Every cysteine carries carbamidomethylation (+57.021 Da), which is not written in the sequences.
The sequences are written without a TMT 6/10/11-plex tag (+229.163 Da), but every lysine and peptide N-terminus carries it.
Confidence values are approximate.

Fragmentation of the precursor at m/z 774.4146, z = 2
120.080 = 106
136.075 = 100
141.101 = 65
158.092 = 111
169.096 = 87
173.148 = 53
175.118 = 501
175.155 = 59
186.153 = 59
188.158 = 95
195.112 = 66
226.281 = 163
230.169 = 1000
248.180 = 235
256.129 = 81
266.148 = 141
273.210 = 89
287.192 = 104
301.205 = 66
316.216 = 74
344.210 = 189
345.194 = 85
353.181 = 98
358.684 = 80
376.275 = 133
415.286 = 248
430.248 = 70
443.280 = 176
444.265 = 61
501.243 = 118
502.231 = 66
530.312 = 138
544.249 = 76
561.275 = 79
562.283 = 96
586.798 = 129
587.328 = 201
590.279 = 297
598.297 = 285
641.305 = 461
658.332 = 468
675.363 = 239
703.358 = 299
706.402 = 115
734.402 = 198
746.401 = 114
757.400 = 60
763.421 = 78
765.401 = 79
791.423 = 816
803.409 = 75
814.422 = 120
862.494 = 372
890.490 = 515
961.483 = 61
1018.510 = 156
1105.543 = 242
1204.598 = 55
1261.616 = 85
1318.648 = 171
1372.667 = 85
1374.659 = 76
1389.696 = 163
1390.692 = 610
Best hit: GGVSGFGVPPASMR (99%)
Mods: only the fixed ones
Molecular formula: C65[13C]4H111N18[15N]O19S
Bonds covered: 10 of 13
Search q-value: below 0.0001
Protein: Derlin-1 (DERL1, Q9BUN8)
Protein positions: 215-228
Protein's organism: Homo sapiens
Precursor neutral mass: 1546.815 Da
Peak identities:
120.080 = 106 = immonium F
136.075 = 100 = ?
141.101 = 65 = int PA-CO
158.092 = 111 = y1-NH3
169.096 = 87 = int PA
173.148 = 53 = ?
175.118 = 501 = y1
175.155 = 59 = ?
186.153 = 59 = ?
188.158 = 95 = ?
195.112 = 66 = int PP
226.281 = 163 = ?
230.169 = 1000 = tag ion
248.180 = 235 = ?
256.129 = 81 = int PAS
266.148 = 141 = int PPA
273.210 = 89 = ?
287.192 = 104 = b1
301.205 = 66 = ?
316.216 = 74 = a2
344.210 = 189 = b2
345.194 = 85 = ?
353.181 = 98 = int PPAS
358.684 = 80 = ?
376.275 = 133 = ?
415.286 = 248 = a3
430.248 = 70 = ?
443.280 = 176 = b3
444.265 = 61 = ?
501.243 = 118 = y10-NH3²⁺
502.231 = 66 = ?
530.312 = 138 = b4
544.249 = 76 = y5-NH3
561.275 = 79 = y5
562.283 = 96 = ?
586.798 = 129 = ?
587.328 = 201 = b5
590.279 = 297 = ?
598.297 = 285 = ?
641.305 = 461 = y6-NH3
658.332 = 468 = y6
675.363 = 239 = ?
703.358 = 299 = ?
706.402 = 115 = a6
734.402 = 198 = b6
746.401 = 114 = ?
757.400 = 60 = y7
763.421 = 78 = ?
765.401 = 79 = precursor-H2O²⁺
791.423 = 816 = b7
803.409 = 75 = ?
814.422 = 120 = y8
862.494 = 372 = a8
890.490 = 515 = b8
961.483 = 61 = y9
1018.510 = 156 = y10
1105.543 = 242 = y11
1204.598 = 55 = y12
1261.616 = 85 = y13
1318.648 = 171 = ?
1372.667 = 85 = ?
1374.659 = 76 = ?
1389.696 = 163 = ?
1390.692 = 610 = ?

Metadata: The sample analysed here came from Homo sapiens. Recorded for this sample: strain: SaOS-2; material: osteosarcoma cells; tmt mix: MST4 overexpression and empty vector control, three replicates each. For digestion, trypsin was used. Fragmentation was carried out by HCD, with Orbitrap Fusion as the instrument.